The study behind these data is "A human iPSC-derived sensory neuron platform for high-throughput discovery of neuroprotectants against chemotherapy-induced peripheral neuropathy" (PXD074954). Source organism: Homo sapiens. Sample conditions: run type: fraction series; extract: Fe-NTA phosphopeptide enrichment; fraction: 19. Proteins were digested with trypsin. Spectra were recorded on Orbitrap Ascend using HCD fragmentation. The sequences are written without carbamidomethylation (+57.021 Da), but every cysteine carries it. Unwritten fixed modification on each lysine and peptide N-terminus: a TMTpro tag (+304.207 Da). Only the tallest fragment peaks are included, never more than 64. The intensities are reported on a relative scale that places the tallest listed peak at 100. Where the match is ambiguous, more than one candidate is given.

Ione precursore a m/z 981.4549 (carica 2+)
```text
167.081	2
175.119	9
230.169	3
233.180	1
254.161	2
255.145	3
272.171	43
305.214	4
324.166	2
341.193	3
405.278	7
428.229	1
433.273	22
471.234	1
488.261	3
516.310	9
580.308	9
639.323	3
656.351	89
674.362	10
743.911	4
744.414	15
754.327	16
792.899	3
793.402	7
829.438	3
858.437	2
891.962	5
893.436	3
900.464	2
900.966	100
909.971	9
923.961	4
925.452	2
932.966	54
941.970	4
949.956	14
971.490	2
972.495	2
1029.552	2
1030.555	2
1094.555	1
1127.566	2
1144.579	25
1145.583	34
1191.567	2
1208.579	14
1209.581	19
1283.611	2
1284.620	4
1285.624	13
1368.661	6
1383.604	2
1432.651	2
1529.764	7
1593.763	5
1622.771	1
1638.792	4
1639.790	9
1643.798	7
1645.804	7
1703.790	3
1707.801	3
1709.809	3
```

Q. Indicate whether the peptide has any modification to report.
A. The answer is yes: oxidation on M2 and phosphorylation on S12.

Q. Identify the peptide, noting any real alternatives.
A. {"QM[Oxidation]PSESLDPAFS[Phospho]PR": "99%"}

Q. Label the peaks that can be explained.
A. 175.119: y1, 254.161: y2-H2O, 255.145: y2-NH3, 272.171: y2, 305.214: cleaved tag, 341.193: y3-H3PO4, 405.278: a1, 433.273: b1, 488.261: y4-H3PO4, 516.310: b2-CH4SO, 580.308: b2, 656.351: y6-H3PO4, 754.327: y6, 829.438: b5-CH4SO, 893.436: b5, 971.490: y9-H3PO4, 972.495: y9-H3PO4 iso1, 1029.552: b7-CH4SO, 1030.555: b7-CH4SO iso1, 1144.579: b8-CH4SO, 1145.583: b8-CH4SO iso1, 1208.579: b8, 1209.581: b8 iso1, 1284.620: y12-H3PO4

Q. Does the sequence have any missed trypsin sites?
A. Missed sites: 0.

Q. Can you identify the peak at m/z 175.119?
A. Assignment for m/z 175.119: y1, i.e. the last residue (R), charge 1+.

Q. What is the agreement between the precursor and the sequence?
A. The theoretical m/z is 981.4536, which gives an error of +1.3 ppm.